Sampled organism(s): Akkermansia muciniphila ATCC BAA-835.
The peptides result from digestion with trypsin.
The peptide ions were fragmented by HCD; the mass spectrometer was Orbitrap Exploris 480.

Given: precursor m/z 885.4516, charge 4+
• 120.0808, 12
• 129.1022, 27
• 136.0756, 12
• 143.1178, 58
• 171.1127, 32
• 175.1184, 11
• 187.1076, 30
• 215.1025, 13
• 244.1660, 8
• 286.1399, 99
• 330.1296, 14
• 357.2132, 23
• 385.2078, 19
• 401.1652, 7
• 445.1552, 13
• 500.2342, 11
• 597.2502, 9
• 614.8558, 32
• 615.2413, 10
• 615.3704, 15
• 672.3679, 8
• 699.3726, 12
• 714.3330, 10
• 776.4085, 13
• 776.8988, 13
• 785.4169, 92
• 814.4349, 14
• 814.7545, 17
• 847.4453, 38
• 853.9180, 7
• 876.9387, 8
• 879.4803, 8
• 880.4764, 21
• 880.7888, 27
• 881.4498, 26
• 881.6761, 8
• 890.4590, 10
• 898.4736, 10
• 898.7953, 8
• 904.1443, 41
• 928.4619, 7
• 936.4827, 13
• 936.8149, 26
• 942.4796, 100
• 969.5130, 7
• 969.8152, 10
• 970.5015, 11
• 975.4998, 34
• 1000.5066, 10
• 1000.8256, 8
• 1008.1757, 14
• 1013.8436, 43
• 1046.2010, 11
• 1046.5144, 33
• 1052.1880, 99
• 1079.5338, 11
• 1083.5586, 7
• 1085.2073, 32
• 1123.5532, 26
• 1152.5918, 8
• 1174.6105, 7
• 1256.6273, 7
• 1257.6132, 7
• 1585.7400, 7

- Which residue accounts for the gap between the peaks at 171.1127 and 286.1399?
  The gap comes to 115.0272. The residue that fits is aspartate (D), residue mass 115.0269.

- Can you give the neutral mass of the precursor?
  In daltons, 3537.777, from (m/z − 1.00728) × 4.

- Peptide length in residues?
  Residue count: 31.

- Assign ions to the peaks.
  175.1184 -> y1+, 614.8558 -> y10++, 672.3679 -> y11++, 785.4169 -> y13++, 969.5130 -> y16++, 776.4085 -> y19+++, 814.4349 -> y20+++, 847.4453 -> y21+++, 880.4764 -> y22+++, 904.1443 -> y23+++, 942.4796 -> y24+++, 975.4998 -> y25+++, 1013.8436 -> y26+++, 1052.1880 -> y27+++, 1085.2073 -> y28+++, 1123.5532 -> y29+++, 171.1127 -> b2+, 286.1399 -> b3+, 385.2078 -> b4+, 500.2342 -> b5+, 714.3330 -> b7+, 776.8988 -> y13-NH3++, 597.2502 -> b6-H2O+, 143.1178 -> a2+, 357.2132 -> a4+, 187.1076 -> DV-CO internal, 215.1025 -> DV internal, 330.1296 -> DVD internal, 401.1652 -> DVDA internal, 445.1552 -> DVDD internal, 120.0808 -> immonium F, 136.0756 -> immonium Y

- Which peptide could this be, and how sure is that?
  GLDVDDVDAVVNFELPRDPEDYVHRIGRTAR, probability 99%